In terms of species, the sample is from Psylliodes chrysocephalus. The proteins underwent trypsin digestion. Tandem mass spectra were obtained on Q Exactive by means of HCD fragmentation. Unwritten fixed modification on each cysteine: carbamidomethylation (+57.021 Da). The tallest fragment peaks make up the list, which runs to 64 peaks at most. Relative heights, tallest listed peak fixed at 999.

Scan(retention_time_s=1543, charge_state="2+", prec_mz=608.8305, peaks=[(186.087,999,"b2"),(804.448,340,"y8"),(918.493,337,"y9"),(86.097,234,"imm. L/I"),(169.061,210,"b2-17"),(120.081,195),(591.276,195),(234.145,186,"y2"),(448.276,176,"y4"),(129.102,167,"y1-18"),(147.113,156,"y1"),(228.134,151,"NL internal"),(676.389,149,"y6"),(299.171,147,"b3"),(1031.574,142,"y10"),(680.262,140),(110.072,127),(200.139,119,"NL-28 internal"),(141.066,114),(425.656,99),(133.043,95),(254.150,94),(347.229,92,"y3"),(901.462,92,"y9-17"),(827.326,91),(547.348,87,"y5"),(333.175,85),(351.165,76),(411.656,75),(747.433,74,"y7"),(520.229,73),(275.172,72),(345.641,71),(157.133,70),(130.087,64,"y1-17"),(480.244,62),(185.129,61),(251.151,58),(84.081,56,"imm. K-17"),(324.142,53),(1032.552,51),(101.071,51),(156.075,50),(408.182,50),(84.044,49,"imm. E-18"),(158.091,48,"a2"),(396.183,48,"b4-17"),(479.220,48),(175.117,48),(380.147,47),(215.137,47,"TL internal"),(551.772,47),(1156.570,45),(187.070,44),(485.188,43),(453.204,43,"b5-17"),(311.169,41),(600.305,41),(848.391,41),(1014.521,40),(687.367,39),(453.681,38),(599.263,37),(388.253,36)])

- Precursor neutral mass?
  1215.646 Da, from (m/z − 1.00728) × 2.

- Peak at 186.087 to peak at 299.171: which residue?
  Subtraction gives 113.084, which matches the residue mass of leucine or isoleucine (L/I) (113.084).

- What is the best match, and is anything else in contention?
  {"ANLNGAEVTLSK": "very high, 99%"}

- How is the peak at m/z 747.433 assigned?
  You are looking at y7 at m/z 747.433, which corresponds to the last 7 residues (AEVTLSK), charge 1+.

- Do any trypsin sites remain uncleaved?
  None.

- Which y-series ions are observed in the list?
  y1, y2, y3, y4, y5, y6, y7, y8, y9 and y10.